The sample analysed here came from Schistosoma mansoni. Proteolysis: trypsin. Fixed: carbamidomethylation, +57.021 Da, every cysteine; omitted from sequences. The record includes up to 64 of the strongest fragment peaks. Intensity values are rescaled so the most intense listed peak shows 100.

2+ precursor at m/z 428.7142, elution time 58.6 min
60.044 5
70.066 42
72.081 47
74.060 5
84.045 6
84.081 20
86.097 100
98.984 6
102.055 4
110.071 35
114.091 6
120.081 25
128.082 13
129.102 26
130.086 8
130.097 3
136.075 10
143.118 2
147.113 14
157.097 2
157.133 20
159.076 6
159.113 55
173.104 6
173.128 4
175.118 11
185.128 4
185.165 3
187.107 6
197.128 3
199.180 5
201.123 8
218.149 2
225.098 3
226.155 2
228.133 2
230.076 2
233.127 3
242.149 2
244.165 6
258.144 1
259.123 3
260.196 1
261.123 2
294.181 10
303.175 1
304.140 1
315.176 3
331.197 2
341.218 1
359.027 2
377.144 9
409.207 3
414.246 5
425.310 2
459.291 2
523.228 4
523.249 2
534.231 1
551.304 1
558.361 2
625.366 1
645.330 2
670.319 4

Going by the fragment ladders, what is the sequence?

Precursor record: m/z 428.7142 | charge 2+ | neutral mass 855.414 Da.

y series, C-terminal residue first, counted from water plus a proton (19.018):
y1 147.113: +128.095 = K
y2 294.181: +147.068 = F
y3 409.207: +115.026 = D
y4 523.249: +114.042 = N
y5 670.319: +147.070 = F
MH+ - last y ion: 186.10 = a gap (could be S + V, in either order)

Combined: [gap 186.10]FNDFK. These steps give only the mass of each gap.

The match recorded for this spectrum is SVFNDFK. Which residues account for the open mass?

186.10: SV, 186.100 by calculation
Peptide mass: 855.413 Da (calculated).

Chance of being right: 99%
Peak labels: 60.044 = a(1), 72.081 = immonium V, 84.081 = immonium K-NH3, 120.081 = immonium F, 129.102 = y(1)-H2O, 130.086 = y(1)-NH3, 147.113 = y(1), 159.113 = a(2), 187.107 = b(2), 294.181 = y(2), 377.144 = internal-FND, 409.207 = y(3), 523.249 = y(4), 670.319 = y(5)